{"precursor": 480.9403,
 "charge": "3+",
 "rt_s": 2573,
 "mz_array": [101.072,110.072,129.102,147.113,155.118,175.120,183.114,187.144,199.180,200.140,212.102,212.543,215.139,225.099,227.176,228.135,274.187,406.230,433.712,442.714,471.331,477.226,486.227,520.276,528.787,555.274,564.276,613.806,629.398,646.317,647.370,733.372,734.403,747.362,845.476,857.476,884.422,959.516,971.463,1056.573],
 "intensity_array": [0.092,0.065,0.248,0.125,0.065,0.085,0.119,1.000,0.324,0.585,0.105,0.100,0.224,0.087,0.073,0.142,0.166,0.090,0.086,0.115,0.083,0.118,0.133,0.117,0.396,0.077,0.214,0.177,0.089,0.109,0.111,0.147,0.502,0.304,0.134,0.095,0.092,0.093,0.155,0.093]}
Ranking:
* ILGTPNSEASPVKK (0.99)
PTMs: none
Theoretical neutral mass: 1439.7984 Da
Precursor mass error: +0.5 ppm
Bond coverage: 7 of 13
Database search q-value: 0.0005
Protein match: Exoribonuclease II, mitochondrial (DSS1, P39112)
Organism: Saccharomyces cerevisiae
Measured neutral mass: 1439.799 Da
Identified fragments: y1-H2O = 129.102 | y1 = 147.113 | a2 = 199.180 | b2 = 227.176 | y4 = 471.331 | y10-NH3^2+ = 520.276 | y10^2+ = 528.787 | y6 = 629.398 | y8 = 845.476 | y9 = 959.516 | y10 = 1056.573

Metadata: Species: Saccharomyces cerevisiae. Complexome profiling of yeast mitochondria: digitonin-solubilised mitochondrial protein assemblies were separated by blue native gel electrophoresis, the gel lane was cryo-sliced into 0.3 mm slices and each slice was analysed by quantitative LC-MS to build abundance-mass profiles for the mitochondrial proteome. The profiles were used to find assemblies and quality-control factors at the protein import gate. Mitochondria (1 mg) isolated by differential centrifugation, solubilised in 1% digitonin, separated by blue native gradient PAGE, cryo-sliced (300 µm); slices digested and analysed by LC-MS/MS on an Orbitrap Exploris 480. Sample conditions: material: isolated mitochondria; extract: digitonin-solubilised protein complexes, blue native gel slice; fraction: gel slice 113. The protease used was trypsin. These spectra were measured on Orbitrap Exploris 480.